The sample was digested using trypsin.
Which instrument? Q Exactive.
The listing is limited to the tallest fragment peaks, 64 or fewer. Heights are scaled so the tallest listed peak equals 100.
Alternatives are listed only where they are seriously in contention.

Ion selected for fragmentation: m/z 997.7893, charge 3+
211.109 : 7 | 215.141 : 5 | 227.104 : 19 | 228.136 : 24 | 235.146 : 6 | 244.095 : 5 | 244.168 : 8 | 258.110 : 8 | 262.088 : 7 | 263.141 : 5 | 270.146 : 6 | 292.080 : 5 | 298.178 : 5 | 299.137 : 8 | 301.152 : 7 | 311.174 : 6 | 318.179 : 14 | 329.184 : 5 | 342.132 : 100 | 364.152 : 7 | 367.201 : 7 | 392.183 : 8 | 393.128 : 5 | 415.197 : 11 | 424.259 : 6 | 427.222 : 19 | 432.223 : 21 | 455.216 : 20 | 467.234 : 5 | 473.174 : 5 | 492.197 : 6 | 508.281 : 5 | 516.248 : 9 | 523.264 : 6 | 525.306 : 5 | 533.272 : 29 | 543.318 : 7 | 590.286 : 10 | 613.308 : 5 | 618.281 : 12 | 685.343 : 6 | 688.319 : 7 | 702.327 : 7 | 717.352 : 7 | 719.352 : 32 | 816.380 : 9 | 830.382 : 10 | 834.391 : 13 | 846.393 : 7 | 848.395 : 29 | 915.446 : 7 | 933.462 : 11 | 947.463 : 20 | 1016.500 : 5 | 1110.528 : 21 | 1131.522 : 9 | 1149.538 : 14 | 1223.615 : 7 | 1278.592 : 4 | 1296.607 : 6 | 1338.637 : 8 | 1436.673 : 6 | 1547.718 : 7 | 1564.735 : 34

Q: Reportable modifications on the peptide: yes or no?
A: Yes, it bears carbamidomethylation on C6.

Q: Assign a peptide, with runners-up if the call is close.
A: QVTLTC[+57.0215]MVTDFMPEDIYVEWTNNGK (confidence 99%)

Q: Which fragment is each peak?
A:
211.11 b2-NH3
215.14 internal-TL
227.10 internal-PE
228.14 b2
235.15 internal-YV-CO
262.09 internal-TC[+57.0215]
263.14 internal-YV
292.08 internal-C[+57.0215]M
301.15 y3-NH3
311.17 b3-H2O
318.18 y3
329.18 b3
342.13 internal-PED
364.15 internal-TDF
392.18 internal-DIY
393.13 internal-TC[+57.0215]M
415.20 y4-NH3
424.26 b4-H2O
432.22 y4
455.22 internal-PEDI
473.17 internal-MPED
492.20 internal-TC[+57.0215]MV
516.25 y5-NH3
525.31 b5-H2O
533.27 y5
543.32 b5
618.28 internal-PEDIY
685.34 b6-H2O
702.33 y6-NH3
717.35 internal-PEDIYV
719.35 y6
816.38 b7-H2O
830.38 y7-H2O
834.39 b7
848.40 y7
915.45 b8-H2O
933.46 b8
947.46 y8
1016.50 b9-H2O
1110.53 y9
1131.52 b10-H2O
1149.54 b10
1223.62 y10
1278.59 b11-H2O
1296.61 b11
1338.64 y11
1547.72 y13-NH3
1564.74 y13

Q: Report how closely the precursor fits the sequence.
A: -1.3 ppm, based on a calculated m/z of 997.7906.

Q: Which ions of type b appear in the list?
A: b2, b3, b5, b7, b8, b10 and b11.

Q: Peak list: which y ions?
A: y3, y4, y5, y6, y7, y8, y9, y10, y11 and y13.

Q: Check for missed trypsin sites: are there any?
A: There are none.